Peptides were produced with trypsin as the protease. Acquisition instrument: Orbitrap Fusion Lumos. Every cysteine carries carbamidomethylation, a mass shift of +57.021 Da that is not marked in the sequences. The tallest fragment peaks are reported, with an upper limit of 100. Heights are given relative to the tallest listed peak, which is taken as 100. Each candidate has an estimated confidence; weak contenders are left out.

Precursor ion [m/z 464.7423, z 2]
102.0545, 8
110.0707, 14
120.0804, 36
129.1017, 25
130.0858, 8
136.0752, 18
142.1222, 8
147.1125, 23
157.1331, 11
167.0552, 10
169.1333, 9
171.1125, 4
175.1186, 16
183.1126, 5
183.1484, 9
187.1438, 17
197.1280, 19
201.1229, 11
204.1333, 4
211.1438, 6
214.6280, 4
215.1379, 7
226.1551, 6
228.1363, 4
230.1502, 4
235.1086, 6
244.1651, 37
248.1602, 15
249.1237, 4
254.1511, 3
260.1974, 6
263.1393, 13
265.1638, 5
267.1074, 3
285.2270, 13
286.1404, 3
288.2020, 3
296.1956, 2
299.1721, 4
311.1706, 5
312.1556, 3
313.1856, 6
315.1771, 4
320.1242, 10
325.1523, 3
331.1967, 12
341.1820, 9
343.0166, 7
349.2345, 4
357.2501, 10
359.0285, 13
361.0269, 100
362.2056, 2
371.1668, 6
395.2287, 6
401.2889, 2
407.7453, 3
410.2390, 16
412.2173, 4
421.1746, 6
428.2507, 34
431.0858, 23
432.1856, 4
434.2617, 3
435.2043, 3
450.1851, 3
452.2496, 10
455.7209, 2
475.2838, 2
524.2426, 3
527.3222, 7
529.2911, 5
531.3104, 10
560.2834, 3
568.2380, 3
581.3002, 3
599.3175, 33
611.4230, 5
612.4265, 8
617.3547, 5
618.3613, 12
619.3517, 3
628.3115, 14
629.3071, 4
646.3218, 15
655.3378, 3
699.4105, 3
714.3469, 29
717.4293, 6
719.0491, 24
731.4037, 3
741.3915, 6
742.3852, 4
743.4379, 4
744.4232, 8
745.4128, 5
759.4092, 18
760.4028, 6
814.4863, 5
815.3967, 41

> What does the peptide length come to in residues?
Number of residues: 8.

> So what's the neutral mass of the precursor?
Applying (m/z − 1.00728) × 2 yields 927.470 Da.

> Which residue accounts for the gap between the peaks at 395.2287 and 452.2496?
Difference 57.0209, in line with glycine (G) (residue mass 57.0215).

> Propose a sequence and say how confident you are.
ITDFGFTK
Confidence: confident
Not ruled out: none

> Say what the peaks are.
147.1125 -> y1, 248.1602 -> y2, 395.2287 -> y3, 452.2496 -> y4, 599.3175 -> y5, 714.3469 -> y6, 815.3967 -> y7, 215.1379 -> b2, 129.1017 -> y1-H2O, 130.0858 -> y1-NH3, 230.1502 -> y2-H2O, 197.1280 -> b2-H2O, 312.1556 -> b3-H2O, 187.1438 -> a2, 320.1242 -> internal-DFG, 421.1746 -> internal-TDFG, 120.0804 -> imm(F)

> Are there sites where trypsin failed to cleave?
No.

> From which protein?
Protein kinase domain-containing protein (g.26052, A0A1B6ER11, Cuerna arida), residues 91 to 98.